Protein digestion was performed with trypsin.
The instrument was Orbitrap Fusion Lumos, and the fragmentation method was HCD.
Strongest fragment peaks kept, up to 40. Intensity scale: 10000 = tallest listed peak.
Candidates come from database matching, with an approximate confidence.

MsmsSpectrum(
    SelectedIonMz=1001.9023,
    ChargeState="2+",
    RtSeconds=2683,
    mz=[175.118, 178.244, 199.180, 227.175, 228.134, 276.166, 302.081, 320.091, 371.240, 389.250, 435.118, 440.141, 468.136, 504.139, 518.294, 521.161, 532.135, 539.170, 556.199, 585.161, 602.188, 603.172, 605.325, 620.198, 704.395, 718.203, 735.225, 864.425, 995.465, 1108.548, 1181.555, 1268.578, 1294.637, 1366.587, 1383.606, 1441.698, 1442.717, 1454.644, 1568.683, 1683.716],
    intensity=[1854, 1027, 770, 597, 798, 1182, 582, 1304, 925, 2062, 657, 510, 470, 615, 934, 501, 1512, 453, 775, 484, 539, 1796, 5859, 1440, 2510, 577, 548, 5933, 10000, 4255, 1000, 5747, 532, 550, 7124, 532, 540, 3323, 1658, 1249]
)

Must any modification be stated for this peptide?
Yes, the following: oxidation on M3, carbamidomethylation on C8 and carbamidomethylation on C11.

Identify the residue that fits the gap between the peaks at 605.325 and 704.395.
A difference of 99.070 is observed; it matches valine (V), residue mass 99.068.

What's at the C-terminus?
Arginine (R).

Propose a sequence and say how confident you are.
1) DGM(ox)DNADC(cam)IMC(cam)VSELTR, probability 99%

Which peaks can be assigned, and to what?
{"y1": 175.118, "y2": 276.166, "y3": 389.250, "y4": 518.294, "y5": 605.325, "y6": 704.395, "y7": 864.425, "y8": 995.465, "y9": 1108.548, "y10": 1268.578, "y11": 1383.606, "y12": 1454.644, "y13": 1568.683, "y14": 1683.716, "b3": 320.091, "b4": 435.118, "b6": 620.198, "b7": 735.225, "y3-H2O": 371.240, "y11-NH3": 1366.587, "b3-H2O": 302.081, "b5-NH3": 532.135, "b6-CH4SO": 556.199, "b6-H2O": 602.188, "b6-NH3": 603.172, "b7-NH3": 718.203}